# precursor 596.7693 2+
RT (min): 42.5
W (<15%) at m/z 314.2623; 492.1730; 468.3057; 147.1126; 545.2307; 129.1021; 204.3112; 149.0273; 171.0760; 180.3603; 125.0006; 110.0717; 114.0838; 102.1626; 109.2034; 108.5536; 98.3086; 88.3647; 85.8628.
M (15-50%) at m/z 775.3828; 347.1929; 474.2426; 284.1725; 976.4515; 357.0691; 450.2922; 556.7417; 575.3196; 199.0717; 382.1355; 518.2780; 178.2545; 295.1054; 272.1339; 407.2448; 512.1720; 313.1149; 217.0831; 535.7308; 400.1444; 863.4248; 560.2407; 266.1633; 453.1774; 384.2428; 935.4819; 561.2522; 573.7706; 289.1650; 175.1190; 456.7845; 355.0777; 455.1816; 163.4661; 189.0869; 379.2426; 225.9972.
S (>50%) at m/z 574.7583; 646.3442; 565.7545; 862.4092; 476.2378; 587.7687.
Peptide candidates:
1. ESNSEAVEAEK [0.99]
Modifications: none
Theoretical neutral mass: 1191.5255 Da
Explained intensity: 33%
Backbone bonds with an ion: 7 of 10
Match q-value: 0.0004
Order not fixed by the main ion series: E1-S2, A6-V7, A9-E10
Fragment ions:
y1-H2O: 129.10
y1: 147.11
a2: 189.09
b2-H2O: 199.07
b2: 217.08
b3-H2O: 313.11
y3: 347.19
b4-H2O: 400.14
y4: 476.24
parent-H2O++: 587.77
y6: 646.34
y7: 775.38
y8: 862.41
y9: 976.45

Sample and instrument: Cleavage enzyme: trypsin. Precursors were fragmented using HCD.